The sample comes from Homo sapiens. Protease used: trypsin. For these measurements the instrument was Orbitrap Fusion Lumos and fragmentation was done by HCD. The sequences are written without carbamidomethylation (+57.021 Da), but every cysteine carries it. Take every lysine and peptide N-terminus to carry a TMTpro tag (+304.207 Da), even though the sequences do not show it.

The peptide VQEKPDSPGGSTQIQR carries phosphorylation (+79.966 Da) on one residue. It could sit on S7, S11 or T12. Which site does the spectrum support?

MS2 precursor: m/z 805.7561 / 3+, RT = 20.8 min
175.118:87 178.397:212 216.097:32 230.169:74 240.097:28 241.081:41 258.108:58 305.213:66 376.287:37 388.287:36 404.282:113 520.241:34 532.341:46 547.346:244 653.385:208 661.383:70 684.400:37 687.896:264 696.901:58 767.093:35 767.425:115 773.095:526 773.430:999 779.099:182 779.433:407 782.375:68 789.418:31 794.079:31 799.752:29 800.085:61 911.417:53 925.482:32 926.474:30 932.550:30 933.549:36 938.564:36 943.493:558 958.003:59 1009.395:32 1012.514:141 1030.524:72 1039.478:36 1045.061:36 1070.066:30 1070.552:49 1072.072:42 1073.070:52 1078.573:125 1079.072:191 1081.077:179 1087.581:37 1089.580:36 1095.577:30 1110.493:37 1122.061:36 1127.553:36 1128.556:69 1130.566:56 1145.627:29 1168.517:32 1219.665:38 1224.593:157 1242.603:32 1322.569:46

Checked against y7+ at 789.418 and y9+ at 943.493: S7 fits, no fit for S11. y7+ at 789.418 and y9+ at 943.493 can be matched with the modification on S7, but not with it on T12. S7 is the modified position, so the peptide reads VQEKPDS[Phospho]PGGSTQIQR.

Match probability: 0.99
Peak assignments: y1+ (175.12) | int. QE-H2O (240.10) | int. QE (258.11) | tag ion (305.21) | a1+ (376.29) | b1+ (404.28) | b2+ (532.34) | b4++ (547.35) | b6++ (653.39) | b3+ (661.38) | b7-H3PO4++ (687.90) | precursor-H3PO4+++ (773.10) | precursor-H3PO4+++ M+1 (773.43) | y7+ (789.42) | precursor-H2O+++ (799.75) | precursor-NH3+++ (800.09) | y9-H2O+ (925.48) | y9-NH3+ (926.47) | y9+ (943.49) | y10-H3PO4+ (1012.51) | y10+ (1110.49) | y12-H3PO4+ (1224.59) | y12+ (1322.57)